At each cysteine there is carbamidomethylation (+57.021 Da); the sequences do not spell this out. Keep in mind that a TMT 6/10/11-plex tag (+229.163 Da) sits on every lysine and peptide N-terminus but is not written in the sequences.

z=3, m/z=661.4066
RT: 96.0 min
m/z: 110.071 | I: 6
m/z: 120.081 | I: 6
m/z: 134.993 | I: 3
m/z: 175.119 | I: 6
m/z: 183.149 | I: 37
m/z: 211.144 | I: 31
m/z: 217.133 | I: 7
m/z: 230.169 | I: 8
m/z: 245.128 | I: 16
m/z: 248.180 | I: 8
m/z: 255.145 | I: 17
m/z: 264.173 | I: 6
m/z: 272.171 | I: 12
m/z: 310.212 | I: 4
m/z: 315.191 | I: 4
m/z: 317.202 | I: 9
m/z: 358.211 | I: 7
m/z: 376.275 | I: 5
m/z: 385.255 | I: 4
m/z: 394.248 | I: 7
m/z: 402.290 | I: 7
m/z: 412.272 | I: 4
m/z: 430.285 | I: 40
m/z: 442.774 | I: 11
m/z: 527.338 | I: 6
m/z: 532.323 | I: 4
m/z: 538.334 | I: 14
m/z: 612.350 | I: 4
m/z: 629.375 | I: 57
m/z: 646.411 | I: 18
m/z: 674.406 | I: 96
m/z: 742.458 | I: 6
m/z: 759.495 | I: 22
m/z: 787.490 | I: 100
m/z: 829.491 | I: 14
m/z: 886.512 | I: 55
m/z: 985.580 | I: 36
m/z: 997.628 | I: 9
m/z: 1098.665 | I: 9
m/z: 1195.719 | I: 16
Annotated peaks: 175.119 [y1]; 272.171 [y2]; 385.255 [y3]; 532.323 [y4]; 629.375 [y5]; 315.191 [y5^2]; 742.458 [y6]; 829.491 [y7]; 886.512 [y8]; 985.580 [y9]; 1098.665 [y10]; 1195.719 [y11]; 317.202 [b1]; 430.285 [b2]; 527.338 [b3]; 674.406 [b4]; 787.490 [b5]; 997.628 [b7]; 255.145 [y2-17]; 612.350 [y5-17]; 412.272 [b2-18]; 402.290 [a2]; 646.411 [a4]; 759.495 [a5]; 183.149 [LP-28 internal]; 211.144 [LP internal]; 217.133 [PF-28 internal]; 245.128 [PF internal]; 310.212 [PLV internal]; 358.211 [LPF internal]; 120.081 [imm F]; 230.169 [whole tag]
Best hit: SLPFLPLVGSLPFLPR
Certainty: 0.99
Modifications: only the fixed ones; Elemental formula: C95[13C]4H157N20[15N]O21; Precursor mass error: +0.6 ppm; Explained intensity: 92%; Bonds covered: 15 of 15; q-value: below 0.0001; From protein: Steroid 17-alpha-hydroxylase/17,20 lyase (Cyp17a1, P27786); Location: 30-45; Organism: Mus musculus; Observed mass: 1981.198 Da; Order not shown by the fragments: none

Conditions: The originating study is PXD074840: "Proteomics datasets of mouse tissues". The sample under study is from Mus musculus. Protease: trypsin. The fragmentation method was HCD, and the measurements were made on Orbitrap Exploris 240.